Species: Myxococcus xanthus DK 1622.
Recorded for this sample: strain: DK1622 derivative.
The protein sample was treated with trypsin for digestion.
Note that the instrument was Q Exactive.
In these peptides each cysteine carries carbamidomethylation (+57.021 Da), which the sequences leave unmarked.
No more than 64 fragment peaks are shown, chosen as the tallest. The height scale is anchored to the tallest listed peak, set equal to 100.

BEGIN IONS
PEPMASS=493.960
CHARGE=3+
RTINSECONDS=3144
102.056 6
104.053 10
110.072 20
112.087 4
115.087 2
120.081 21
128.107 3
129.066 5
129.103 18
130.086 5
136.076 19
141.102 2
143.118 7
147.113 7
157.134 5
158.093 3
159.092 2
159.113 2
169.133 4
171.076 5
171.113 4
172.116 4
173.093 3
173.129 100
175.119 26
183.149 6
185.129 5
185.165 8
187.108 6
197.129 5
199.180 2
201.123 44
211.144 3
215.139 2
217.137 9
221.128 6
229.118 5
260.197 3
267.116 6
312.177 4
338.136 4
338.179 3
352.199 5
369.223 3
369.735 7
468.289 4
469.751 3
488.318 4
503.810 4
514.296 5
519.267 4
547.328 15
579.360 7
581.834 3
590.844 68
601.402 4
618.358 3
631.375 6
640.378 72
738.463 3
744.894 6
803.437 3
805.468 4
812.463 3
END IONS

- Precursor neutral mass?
  1478.858 Da [(m/z − 1.00728) × 3].

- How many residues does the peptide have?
  14 residues.

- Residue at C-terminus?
  Arginine (R)

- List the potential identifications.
    SLVSSALSRPLPPR - high, 99%

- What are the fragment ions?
  173.129 (a2), 640.378 (y12^2), 590.844 (y11^2), 201.123 (b2), 175.119 (y1), 547.328 (y10^2), 579.360 (y5), 187.108 (internal-VS), 631.375 (y12-H2O^2), 183.149 (internal-PL-CO), 185.129 (internal-AL), 157.134 (internal-AL-CO), 352.199 (y3-NH3), 112.087 (immonium R-NH3), 468.289 (y8^2), 503.810 (y9^2), 805.468 (y7-NH3), 158.093 (y1-NH3), 581.834 (y11-H2O^2), 211.144 (internal-PL), 369.223 (y3), 159.113 (internal-VS-CO)

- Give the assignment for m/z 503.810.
  At m/z 503.810: y9^2, corresponding to the last 9 residues (ALSRPLPPR), charge 2+.

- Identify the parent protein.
  5'-nucleotidase SurE (surE, Q1D402), residues 147 to 160.

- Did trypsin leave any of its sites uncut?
  None.